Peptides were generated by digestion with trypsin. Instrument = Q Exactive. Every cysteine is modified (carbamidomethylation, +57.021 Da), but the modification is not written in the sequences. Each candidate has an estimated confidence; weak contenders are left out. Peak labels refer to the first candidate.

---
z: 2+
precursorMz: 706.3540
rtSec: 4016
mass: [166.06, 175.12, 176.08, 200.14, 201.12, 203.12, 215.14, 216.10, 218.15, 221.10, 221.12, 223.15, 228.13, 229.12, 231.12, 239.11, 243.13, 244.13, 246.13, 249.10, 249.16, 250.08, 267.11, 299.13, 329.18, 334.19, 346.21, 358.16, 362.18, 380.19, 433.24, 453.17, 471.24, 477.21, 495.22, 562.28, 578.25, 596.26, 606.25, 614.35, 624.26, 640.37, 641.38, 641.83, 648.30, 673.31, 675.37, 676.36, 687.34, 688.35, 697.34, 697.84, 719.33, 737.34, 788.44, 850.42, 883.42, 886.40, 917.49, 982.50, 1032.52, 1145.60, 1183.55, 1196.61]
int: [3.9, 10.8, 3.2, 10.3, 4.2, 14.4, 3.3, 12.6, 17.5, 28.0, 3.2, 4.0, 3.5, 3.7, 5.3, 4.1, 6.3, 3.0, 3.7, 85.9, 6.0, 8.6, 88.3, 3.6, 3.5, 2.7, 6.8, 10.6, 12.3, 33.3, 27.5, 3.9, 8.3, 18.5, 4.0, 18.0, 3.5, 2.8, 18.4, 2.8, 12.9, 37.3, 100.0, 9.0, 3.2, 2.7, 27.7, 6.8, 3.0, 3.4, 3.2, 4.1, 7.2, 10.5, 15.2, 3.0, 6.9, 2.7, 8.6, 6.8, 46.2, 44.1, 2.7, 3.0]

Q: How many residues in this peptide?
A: A total of 12 residues.

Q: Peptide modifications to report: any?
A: Modifications to report: none.

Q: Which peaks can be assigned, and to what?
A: 218.15 = y2 | 346.21 = y3 | 433.24 = y4 | 562.28 = y5 | 675.37 = y6 | 788.44 = y7 | 917.49 = y8 | 1032.52 = y9 | 1145.60 = y10 | 641.83 = y11++ | 267.11 = b2 | 380.19 = b3 | 495.22 = b4 | 624.26 = b5 | 737.34 = b6 | 850.42 = b7 | 200.14 = y2-H2O | 201.12 = y2-NH3 | 329.18 = y3-NH3 | 249.10 = b2-H2O | 362.18 = b3-H2O | 477.21 = b4-H2O | 606.25 = b5-H2O | 719.33 = b6-H2O | 239.11 = a2 | 596.26 = a5 | 697.34 = precursor-H2O++ | 697.84 = precursor-NH3++ | 215.14 = EI-CO internal | 216.10 = SQ internal | 229.12 = ID internal | 243.13 = EI internal | 358.16 = IDE internal | 471.24 = IDEI internal

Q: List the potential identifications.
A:
- EHIDEILESQAK - 99%

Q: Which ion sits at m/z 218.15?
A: At m/z 218.15 the ion is y2, which denotes the last 2 residues (AK), charge 1+.

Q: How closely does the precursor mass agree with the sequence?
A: The m/z calculates to 706.3568, so the error is -4.0 ppm.

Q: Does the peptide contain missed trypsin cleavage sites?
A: The peptide contains none.